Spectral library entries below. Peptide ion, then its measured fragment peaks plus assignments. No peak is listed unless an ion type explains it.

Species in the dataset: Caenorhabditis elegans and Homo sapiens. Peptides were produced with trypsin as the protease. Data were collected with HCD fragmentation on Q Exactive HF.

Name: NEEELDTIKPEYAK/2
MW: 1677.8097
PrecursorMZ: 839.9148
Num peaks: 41
129.1026 40 y1-H2O
130.0868 27 y1-NH3
136.0758 19 immonium Y
147.1129 49 y1
199.0717 14 int DT-H2O
215.1390 9 int TI
216.0983 43 a2
217.0821 5 int DT
218.1511 22 y2
226.0817 23 b2-H2O
227.0657 7 b2-NH3
227.1032 14 int PE
241.0824 13 int EE-H2O
244.0928 96 b2
259.0921 27 int EE
312.1557 11 int LDT-H2O
330.1654 7 int LDT
354.1689 6 int EEL-H2O
355.1238 6 b3-H2O
356.1107 14 b3-NH3
372.1758 7 int EEL
373.1351 45 b3
381.2136 22 y3
390.1660 17 int PEY
459.2099 6 int ELDT
461.2058 11 int PEYA
485.1513 9 b4-NH3
502.1791 36 b4
510.2537 7 y4
518.2589 12 int KPEY
589.3034 18 y5-H2O
607.3098 100 y5
653.8437 6 y11 2+
709.3666 5 y12-H2O 2+
735.4053 32 y6
848.4900 10 y7
949.5363 20 y8
1064.5647 33 y9
1177.6492 23 y10
1306.6881 12 y11
1435.7280 10 y12
Posterior probability: 99%

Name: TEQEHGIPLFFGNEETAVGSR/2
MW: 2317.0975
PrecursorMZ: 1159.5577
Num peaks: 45
175.1191 5 y1
195.0883 5 int HG
203.1033 2 a2
231.0977 2 b2
258.1083 4 int EQ
267.1107 2 int EH
308.1710 7 int HGI
319.1729 6 y3
324.1287 4 int EHG
359.1568 4 b3
437.2166 2 int EHGI
488.1981 4 b4
489.2785 3 y5
590.3209 5 y6
597.2631 10 a5
607.2515 2 b5-H2O
625.2594 11 b5
654.2819 5 a6
664.2579 4 b6-H2O
682.2797 43 b6
719.3726 4 y7
762.3724 3 y14 2+
767.3693 18 a7
777.3608 5 b7-H2O
778.3496 2 b7-NH3
795.3649 41 b7
848.4158 3 y8
915.9639 4 y17 2+
916.4642 5 y17 2+ M+1
962.4519 2 y9
1005.4978 2 b9
1019.4790 8 y10
1150.5579 3 parent-H2O 2+
1151.0444 6 parent-NH3 2+
1152.5647 2 b10
1166.5457 10 y11
1299.6453 2 b11
1313.6151 9 y12
1426.6929 3 y13
1505.7347 3 y14-H2O
1506.7258 5 y14-NH3
1523.7504 100 y14
1636.8300 5 y15
1693.8475 20 y16
1830.9146 4 y17
Posterior probability: 99%

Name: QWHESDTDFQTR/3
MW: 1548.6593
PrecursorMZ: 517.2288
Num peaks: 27
110.0717 57 immonium H
120.0811 100 immonium F
158.0924 10 y1-NH3
175.1192 39 y1
189.0870 9 int ES-CO
199.0714 11 int ES-H2O
217.0818 11 int ES
239.1135 6 int HE-CO
259.1399 9 y2-NH3
267.1086 16 int HE
276.1681 38 y2
297.1345 9 b2-H2O
325.6377 9 b5-H2O 2+
383.1528 17 b6-H2O 2+
386.2126 9 y3-H2O
387.1986 25 y3-NH3
404.2247 35 y3
434.1972 14 b3-H2O
435.1771 25 b3-NH3
469.1678 9 int HESD
551.2944 77 y4
564.2191 18 b4-NH3
651.2564 10 b5-NH3
666.3212 41 y5
766.2860 17 b6-NH3
767.3652 12 y6
982.3542 10 b8-NH3
Posterior probability: 99%